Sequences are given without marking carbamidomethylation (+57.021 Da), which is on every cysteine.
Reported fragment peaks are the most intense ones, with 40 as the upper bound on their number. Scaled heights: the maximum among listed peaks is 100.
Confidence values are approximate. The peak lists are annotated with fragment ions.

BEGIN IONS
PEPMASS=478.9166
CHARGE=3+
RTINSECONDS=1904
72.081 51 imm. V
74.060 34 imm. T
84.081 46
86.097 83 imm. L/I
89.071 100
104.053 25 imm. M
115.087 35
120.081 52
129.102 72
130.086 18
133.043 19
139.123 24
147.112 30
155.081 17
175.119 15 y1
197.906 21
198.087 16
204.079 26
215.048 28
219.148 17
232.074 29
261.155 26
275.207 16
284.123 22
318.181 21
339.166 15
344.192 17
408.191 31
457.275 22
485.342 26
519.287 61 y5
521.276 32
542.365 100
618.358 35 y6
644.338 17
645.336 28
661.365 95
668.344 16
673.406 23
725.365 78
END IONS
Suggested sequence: IQTQM[Oxidation]QAVSGLSR
Posterior probability: 0.90
Modified residues: oxidation on M5
Monoisotopic mass: 1433.7297 Da
Backbone bonds with an ion: 3 of 12
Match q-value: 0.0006
Source protein: Calcium-transporting ATPase (A0A5K4F7M1)
Precursor neutral mass: 1433.728 Da
Probable second peptide in the scan: ACGFLM[Oxidation]NK, charge 2, m/z 478.72; its peaks: y1 = 147.112, b2 = 232.074, y2 = 261.155, y3 = 408.191, y4 = 521.276, y5 = 668.344, y6 = 725.365

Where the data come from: The sample is from Schistosoma mansoni. Experimental condition: material: esophageal fragment of adult worm; time: adult, 45 days after mouse infection. Digestion: trypsin. The spectra were recorded on Q Exactive HF.